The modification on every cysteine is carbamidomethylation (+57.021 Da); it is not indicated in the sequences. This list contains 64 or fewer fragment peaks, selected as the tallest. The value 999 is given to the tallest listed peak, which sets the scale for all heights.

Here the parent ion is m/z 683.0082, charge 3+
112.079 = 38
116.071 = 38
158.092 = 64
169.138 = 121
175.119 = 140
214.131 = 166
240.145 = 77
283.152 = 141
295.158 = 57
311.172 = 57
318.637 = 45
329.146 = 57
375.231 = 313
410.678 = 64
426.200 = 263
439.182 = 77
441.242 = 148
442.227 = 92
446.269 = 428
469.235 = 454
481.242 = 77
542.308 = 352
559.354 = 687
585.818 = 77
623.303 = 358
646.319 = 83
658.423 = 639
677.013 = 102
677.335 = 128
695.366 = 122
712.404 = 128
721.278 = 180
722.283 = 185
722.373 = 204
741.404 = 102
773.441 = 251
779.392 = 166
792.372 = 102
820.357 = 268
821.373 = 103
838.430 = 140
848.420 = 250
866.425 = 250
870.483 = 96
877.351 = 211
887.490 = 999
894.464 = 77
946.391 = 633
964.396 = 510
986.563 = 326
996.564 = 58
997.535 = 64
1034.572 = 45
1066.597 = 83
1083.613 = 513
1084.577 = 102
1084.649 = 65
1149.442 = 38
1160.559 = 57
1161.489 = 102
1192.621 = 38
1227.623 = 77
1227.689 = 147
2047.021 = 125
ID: RGS[Phospho]WPGVGSPVNDVLASLR (99%)
Mods: phosphorylation on S3 | Calculated mass: 2046.0048 Da | Matched intensity: 78% | Cleavages seen: 13 of 18 | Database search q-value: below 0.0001 | Neutral mass: 2046.003 Da | Order taken from the database: R1-G2, S3-G6, S17-L18
Fragment matches:
y1	175.119
y3	375.231
y4	446.269
y5	559.354
y6	658.423
y7	773.441
y8	887.490
y9	986.563
y10	1083.613
y10^2	542.308
y11^2	585.818
y12	1227.689
b2	214.131
b6	721.278
b7	820.357
b7^2	410.678
b8^2	439.182
b9	964.396
y1-17	158.092
y8-17	870.483
y10-17	1066.597
b3-98	283.152
b4-98	469.235
b6-98	623.303
b7-98	722.373
b8-98	779.392
b9-98	866.425
b9-18	946.391
b13-98^2	646.319
b15-18^2	792.372
prec-18^3	677.013
prec-17^3	677.335
int(PVN)	311.172
int(VND)	329.146
int(PVND)	426.200
int(NDVL)	442.227

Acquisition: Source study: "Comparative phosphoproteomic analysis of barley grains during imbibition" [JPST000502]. Protein cleavage by trypsin. Spectrometer: TripleTOF 5600.